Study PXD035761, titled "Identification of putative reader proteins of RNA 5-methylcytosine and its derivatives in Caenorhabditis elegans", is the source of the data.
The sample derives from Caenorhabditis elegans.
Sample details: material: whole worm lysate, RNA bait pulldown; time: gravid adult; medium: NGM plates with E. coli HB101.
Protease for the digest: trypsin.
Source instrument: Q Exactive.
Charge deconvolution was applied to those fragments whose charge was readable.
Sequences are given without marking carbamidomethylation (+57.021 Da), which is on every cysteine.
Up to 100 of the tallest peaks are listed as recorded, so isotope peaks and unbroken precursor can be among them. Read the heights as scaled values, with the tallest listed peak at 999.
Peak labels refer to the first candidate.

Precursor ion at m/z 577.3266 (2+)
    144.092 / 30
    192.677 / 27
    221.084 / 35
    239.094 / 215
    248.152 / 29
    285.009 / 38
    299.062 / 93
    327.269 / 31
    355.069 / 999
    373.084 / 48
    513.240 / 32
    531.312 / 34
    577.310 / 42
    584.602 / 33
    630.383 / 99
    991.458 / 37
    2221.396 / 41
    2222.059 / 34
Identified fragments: 531.312 [y5], 630.383 [y6]
Best candidate: (-17.03)-QGELLVGVLDK
Estimated confidence: 60%
Runners-up: none
Precursor neutral mass: 1152.639 Da